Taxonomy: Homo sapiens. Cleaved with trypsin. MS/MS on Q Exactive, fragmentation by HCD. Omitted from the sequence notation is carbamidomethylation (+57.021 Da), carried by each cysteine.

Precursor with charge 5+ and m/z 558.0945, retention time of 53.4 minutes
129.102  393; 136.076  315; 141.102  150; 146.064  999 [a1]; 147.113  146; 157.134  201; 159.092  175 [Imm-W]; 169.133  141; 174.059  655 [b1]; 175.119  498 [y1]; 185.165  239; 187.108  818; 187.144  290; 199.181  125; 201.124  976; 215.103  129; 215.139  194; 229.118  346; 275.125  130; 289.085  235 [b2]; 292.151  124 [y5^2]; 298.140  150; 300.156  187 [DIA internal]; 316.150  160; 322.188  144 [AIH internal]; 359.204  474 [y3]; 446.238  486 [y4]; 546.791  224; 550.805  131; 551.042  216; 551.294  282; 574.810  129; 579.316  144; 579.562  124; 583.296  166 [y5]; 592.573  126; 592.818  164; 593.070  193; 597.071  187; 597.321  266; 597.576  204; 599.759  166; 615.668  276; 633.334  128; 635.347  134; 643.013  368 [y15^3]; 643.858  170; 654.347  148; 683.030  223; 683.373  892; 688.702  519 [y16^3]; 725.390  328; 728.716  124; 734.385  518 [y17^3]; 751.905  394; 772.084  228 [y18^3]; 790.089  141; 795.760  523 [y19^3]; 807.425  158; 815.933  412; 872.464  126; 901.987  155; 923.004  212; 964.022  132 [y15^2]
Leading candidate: [Acetyl]-MDIAIHHPWIRRPFFPFHSPSR
Confidence: 0.99
Modified residues: acetylation on the N-terminus
Chemical formula: C132H188N38O28S
Calculated monoisotopic mass: 2785.4176 Da
Explained intensity: 36%
Backbone bonds with an ion: 11 of 21
Protein: Alpha-crystallin B chain (CRYAB, P02511)
Residues: 1-22
Protein's organism: Homo sapiens
Measured neutral mass: 2785.436 Da
Residues whose order the peaks leave open: P8-F17, P20-S21